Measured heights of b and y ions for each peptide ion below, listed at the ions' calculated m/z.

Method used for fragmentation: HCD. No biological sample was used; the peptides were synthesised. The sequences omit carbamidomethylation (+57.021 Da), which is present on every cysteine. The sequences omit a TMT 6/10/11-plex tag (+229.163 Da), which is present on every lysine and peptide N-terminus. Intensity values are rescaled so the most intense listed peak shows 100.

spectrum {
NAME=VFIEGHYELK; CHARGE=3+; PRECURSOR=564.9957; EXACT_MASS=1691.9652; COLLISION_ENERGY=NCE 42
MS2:
329.239  75 "b1" / 376.276  77 "y1" / 456.761  22 "b6^2+" / 459.766  4 "y5^2+" / 476.307  100 "b2" / 488.277  1 "y6^2+" / 489.360  66 "y2" / 538.292  3 "b7^2+"
589.391  44 "b3" / 602.814  4 "b8^2+" / 618.402  51 "y3" / 718.434  50 "b4" / 775.455  81 "b5" / 781.466  40 "y4" / 912.514  3 "b6" / 918.525  1 "y5"
975.546  2 "y6" / 1104.589  1 "y7"
}

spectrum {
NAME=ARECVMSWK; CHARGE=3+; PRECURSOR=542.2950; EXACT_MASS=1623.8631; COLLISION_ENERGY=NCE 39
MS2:
229.158  17 "b2^2+" / 281.681  4 "y2^2+" / 293.679  14 "b3^2+" / 301.207  6 "b1" / 373.694  29 "b4^2+" / 376.276  100 "y1" / 423.229  18 "b5^2+" / 457.308  4 "b2"
488.749  25 "b6^2+" / 532.265  23 "b7^2+" / 562.355  58 "y2" / 586.351  15 "b3" / 625.305  9 "b8^2+" / 649.387  84 "y3" / 746.382  5 "b4" / 780.428  45 "y4"
845.450  10 "b5" / 879.496  7 "y5" / 976.491  5 "b6" / 1039.527  3 "y6" / 1063.523  10 "b7"
}

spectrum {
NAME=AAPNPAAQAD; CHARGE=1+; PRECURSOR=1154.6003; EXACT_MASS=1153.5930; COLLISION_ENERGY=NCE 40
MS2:
134.045  3 "y1" / 301.207  100 "b1" / 333.140  2 "y3" / 372.244  88 "b2" / 469.297  6 "b3" / 572.267  4 "y6" / 583.340  41 "b4" / 680.393  8 "b5"
751.430  11 "b6" / 822.467  4 "b7" / 950.526  1 "b8"
}

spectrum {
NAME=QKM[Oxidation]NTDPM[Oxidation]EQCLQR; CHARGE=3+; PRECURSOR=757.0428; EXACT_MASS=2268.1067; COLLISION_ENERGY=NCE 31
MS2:
175.119  5 "y1" / 358.247  3 "b2^2+" / 431.765  1 "b3^2+" / 488.786  3 "b4^2+" / 539.244  5 "y8^2+" / 539.310  4 "b5^2+" / 576.292  1 "y4" / 596.823  100 "b6^2+"
704.351  5 "y5" / 718.868  2 "b8^2+" / 783.389  3 "b9^2+" / 833.393  3 "y6" / 847.418  2 "b10^2+" / 927.433  2 "b11^2+" / 983.975  3 "b12^2+" / 1048.005  3 "b13^2+"
1077.482  49 "y8" / 1192.640  3 "b6"
}

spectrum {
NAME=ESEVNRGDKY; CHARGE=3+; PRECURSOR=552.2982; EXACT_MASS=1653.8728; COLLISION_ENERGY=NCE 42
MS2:
182.081  5 "y1" / 359.213  22 "b1" / 434.248  3 "y5^2+" / 446.245  26 "b2" / 472.754  9 "b6^2+" / 491.269  2 "y6^2+" / 539.339  58 "y2" / 540.804  18 "y7^2+"
558.778  51 "b8^2+" / 575.287  100 "b3" / 648.841  22 "y9^2+" / 654.366  13 "y3" / 674.356  33 "b4" / 711.387  50 "y4" / 788.399  20 "b5" / 1116.548  5 "b8"
}